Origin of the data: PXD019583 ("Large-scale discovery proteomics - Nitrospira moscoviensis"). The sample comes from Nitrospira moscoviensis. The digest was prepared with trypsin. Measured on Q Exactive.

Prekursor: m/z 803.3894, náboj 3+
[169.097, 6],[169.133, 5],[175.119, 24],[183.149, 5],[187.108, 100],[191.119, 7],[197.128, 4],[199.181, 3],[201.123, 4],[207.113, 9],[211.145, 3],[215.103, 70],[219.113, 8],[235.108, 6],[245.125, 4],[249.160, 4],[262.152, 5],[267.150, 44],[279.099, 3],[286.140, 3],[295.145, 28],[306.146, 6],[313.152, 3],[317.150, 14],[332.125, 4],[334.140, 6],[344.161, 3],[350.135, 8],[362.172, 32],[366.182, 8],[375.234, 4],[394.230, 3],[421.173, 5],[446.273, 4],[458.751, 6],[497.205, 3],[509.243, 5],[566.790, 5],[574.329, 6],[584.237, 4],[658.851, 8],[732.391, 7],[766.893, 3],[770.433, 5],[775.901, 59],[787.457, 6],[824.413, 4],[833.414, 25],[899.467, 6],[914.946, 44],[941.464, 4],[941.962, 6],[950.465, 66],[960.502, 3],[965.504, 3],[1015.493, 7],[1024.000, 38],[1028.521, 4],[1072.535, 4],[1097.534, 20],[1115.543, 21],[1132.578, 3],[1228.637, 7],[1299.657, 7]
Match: DVFFAYDSFAISEEGRQALSR - almost certain, 99%
Elemental formula: C108H158N28O35 | Precursor error: +0.8 ppm | Intensity explained: 91% | Cleavages seen: 16 of 20 | Organism: Nitrospira moscoviensis | Order not shown by the fragments: D1-V2, A10-I11, S12-E13, G15-R16
Assignments:
- 175.119: y1
- 262.152: y2
- 375.234: y3
- 446.273: y4
- 574.329: y5
- 787.457: y7
- 394.230: y7(2+)
- 458.751: y8(2+)
- 1132.578: y10
- 566.790: y10(2+)
- 658.851: y12(2+)
- 732.391: y13(2+)
- 775.901: y14(2+)
- 833.414: y15(2+)
- 914.946: y16(2+)
- 950.465: y17(2+)
- 1024.000: y18(2+)
- 1097.534: y19(2+)
- 215.103: b2
- 362.172: b3
- 509.243: b4
- 245.125: y2-NH3
- 770.433: y7-NH3
- 899.467: y8-NH3
- 1028.521: y9-NH3
- 1115.543: y10-NH3
- 1228.637: y11-NH3
- 1299.657: y12-NH3
- 766.893: y14-H2O(2+)
- 824.413: y15-H2O(2+)
- 941.464: y17-H2O(2+)
- 1015.493: y18-NH3(2+)
- 344.161: b3-H2O
- 187.108: a2
- 191.119: internal FA-CO
- 201.123: internal IS
- 207.113: internal AY-CO
- 219.113: internal FA
- 235.108: internal AY
- 267.150: internal FF-CO
- 279.099: internal YD
- 295.145: internal FF
- 306.146: internal SFA
- 350.135: internal AYD
- 366.182: internal FFA
- 421.173: internal DSFA
- 497.205: internal FAYD
- 941.962: y17-H2O(2+) M+1